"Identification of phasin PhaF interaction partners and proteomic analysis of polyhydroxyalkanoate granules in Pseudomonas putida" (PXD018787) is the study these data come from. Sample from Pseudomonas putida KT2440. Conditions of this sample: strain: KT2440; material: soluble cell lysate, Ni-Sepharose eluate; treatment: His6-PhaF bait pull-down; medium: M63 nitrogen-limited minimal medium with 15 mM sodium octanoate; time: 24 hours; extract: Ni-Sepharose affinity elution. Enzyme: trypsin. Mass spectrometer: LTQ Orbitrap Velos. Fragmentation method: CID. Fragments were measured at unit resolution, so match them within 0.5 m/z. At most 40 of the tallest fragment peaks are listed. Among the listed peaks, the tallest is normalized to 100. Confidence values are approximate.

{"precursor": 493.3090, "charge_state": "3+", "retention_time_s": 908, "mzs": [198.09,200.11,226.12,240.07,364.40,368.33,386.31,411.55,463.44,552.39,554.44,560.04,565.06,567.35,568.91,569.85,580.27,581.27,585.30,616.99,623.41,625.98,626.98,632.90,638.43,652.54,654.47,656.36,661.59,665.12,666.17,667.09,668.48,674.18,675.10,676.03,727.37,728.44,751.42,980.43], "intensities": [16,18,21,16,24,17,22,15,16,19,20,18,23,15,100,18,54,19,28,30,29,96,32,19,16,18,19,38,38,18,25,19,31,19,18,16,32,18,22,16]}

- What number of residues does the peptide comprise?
  The peptide is 16 residues long.

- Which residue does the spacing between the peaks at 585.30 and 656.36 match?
  Here the gap is 71.06, a match for alanine (A) with its residue mass of 71.04.

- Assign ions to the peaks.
  200.11 [y2-H2O] | 364.40 [y8^2] | 386.31 [y4] | 552.39 [b6] | 567.35 [y6-H2O] | 568.91 [y12^2] | 585.30 [y6] | 623.41 [b7] | 632.90 [y13^2] | 638.43 [y7-H2O] | 656.36 [y7] | 668.48 [y14^2] | 727.37 [y8] | 728.44 [y8 13C] | 751.42 [b8]

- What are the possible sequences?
  AAAKPLAKAAAKPAAK (prob. 99%)

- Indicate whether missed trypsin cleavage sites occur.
  Yes: after K8 (1 in all).

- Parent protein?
  Polyhydroxyalkanoate granule-associated protein GA2 (PP_5007, Q88D21), residues 153 to 168.

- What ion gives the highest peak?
  The ion observed at m/z 568.91 is y12^2. It represents the last 12 residues (PLAKAAAKPAAK), charge 2+.

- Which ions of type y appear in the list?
  y4, y6, y7, y8, y12, y13 and y14.